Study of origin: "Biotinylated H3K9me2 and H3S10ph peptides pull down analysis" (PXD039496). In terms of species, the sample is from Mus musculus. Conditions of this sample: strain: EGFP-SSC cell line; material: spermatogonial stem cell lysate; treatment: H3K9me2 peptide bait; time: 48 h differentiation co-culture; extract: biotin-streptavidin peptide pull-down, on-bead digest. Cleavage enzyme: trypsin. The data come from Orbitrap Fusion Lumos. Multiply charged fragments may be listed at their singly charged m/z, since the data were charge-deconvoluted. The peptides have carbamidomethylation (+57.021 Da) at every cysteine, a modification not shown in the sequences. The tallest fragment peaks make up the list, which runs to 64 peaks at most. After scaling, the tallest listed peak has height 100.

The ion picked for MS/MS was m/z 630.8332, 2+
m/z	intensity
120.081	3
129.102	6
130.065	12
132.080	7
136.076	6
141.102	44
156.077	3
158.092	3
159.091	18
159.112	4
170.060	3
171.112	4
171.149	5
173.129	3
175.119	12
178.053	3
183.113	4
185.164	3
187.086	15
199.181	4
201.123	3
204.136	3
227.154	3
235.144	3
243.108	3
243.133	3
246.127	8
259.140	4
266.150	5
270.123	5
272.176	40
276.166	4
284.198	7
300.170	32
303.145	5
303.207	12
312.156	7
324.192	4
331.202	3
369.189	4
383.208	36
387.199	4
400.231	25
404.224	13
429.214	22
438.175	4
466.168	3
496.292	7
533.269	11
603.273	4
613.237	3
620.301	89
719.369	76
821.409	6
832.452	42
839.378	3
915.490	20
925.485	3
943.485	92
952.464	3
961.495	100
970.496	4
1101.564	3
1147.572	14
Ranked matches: {"LWT(+27.99)LVSEQTR": "90%"}
Calculated monoisotopic mass: 1259.6510 Da; Share of listed intensity explained: 65%; Backbone bonds with an ion: 9 of 9; Source protein: Large ribosomal subunit protein uL15 (Rpl27a, P14115); Location: 78-87; Precursor neutral mass: 1259.652 Da; Stretches of unproven order: none
Matched peaks: {"175.119": "y1", "276.166": "y2", "404.224": "y3", "533.269": "y4", "620.301": "y5", "719.369": "y6", "832.452": "y7", "961.495": "y8", "1147.572": "y9", "300.170": "b2", "429.214": "b3", "158.092": "y1-NH3", "259.140": "y2-NH3", "387.199": "y3-NH3", "603.273": "y5-NH3", "943.485": "y8-H2O", "272.176": "a2", "243.133": "int. T(+27.99)L", "159.091": "imm W"}